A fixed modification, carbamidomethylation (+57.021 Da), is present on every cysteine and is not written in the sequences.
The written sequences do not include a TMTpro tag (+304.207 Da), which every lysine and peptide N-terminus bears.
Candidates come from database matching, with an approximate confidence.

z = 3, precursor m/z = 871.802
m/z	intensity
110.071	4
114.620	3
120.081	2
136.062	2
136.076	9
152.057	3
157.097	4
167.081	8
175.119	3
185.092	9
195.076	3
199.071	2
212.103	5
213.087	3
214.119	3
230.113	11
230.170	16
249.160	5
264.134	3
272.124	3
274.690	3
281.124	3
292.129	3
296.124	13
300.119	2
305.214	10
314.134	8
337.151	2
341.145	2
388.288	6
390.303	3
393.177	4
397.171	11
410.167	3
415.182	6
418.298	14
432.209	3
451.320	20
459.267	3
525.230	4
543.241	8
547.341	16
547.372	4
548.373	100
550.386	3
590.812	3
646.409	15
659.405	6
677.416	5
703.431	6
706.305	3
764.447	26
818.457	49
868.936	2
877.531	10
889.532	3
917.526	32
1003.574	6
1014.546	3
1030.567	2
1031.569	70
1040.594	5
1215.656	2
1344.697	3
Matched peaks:
136.076: Imm-Y
157.097: VG internal
167.081: PS-H2O internal
185.092: PS internal
212.103: NP internal
214.119: VN internal
230.113: TQ internal
264.134: QY-CO internal
272.124: VGD internal
274.690: y2++
292.129: QY internal
296.124: PSE-H2O internal
305.214: tag ion
314.134: PSE internal
390.303: a1
393.177: TQY internal
415.182: PSET internal
418.298: b1
451.320: y1
543.241: PSETQ internal
547.341: b2
548.373: y2
646.409: b3
659.405: y3-H2O
677.416: y3
703.431: b4
706.305: PSETQY internal
764.447: y4
818.457: b5
877.531: y5
889.532: a6
917.526: b6
1003.574: a7
1014.546: b7-NH3
1031.569: b7
1040.594: y6
1215.656: b9
1344.697: b10
Match: IEVGDVNPSETQYISEPK - 0.99
Intensity explained: 83%
Bond coverage: 15 of 17
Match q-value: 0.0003
Source protein: Ubiquitin carboxyl-terminal hydrolase 48 (USP48, Q86UV5)
Protein positions: 822-839
Taxon: Homo sapiens
Measured neutral mass: 2612.384 Da
Order not fixed by the main ion series: P8-S9, T11-Q12

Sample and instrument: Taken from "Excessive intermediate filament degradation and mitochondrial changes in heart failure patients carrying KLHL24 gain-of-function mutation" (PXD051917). Sample: Homo sapiens. The peptides result from digestion with trypsin. Fragmentation: HCD; instrument: Orbitrap Exploris 480.